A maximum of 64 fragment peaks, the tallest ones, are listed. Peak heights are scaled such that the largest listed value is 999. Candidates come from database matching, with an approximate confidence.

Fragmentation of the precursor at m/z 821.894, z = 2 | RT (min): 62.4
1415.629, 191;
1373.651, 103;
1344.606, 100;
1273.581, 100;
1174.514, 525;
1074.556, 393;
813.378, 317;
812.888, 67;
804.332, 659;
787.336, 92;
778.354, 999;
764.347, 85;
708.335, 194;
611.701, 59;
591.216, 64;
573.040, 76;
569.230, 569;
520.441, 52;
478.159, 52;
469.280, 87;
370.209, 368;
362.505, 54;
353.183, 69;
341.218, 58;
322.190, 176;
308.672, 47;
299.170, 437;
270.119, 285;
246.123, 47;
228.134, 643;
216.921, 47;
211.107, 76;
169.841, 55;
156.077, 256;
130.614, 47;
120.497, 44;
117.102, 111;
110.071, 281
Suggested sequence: VQAAVGASTAPVPSDNH with a sodium ion in place of a proton (+21.982 Da) (unlocalised) - 90%
Organism: Macaca mulatta
Fragment annotation:
156.08 → y1
270.12 → y2
591.22 → y5
787.34 → y7
1174.51 → y12
1273.58 → y13
1344.61 → y14
1415.63 → y15
708.34 → y15++
228.13 → b2
299.17 → b3
370.21 → b4
469.28 → b5
1373.65 → b15
211.11 → b2-NH3
353.18 → b4-NH3
812.89 → precursor-H2O++
813.38 → precursor-NH3++
110.07 → Imm-H

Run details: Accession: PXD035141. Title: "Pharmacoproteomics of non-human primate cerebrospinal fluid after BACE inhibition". Sample origin: Macaca mulatta. Experimental condition: material: cerebrospinal fluid. Digestion enzyme: trypsin. Precursors were fragmented using HCD; instrument: Q Exactive.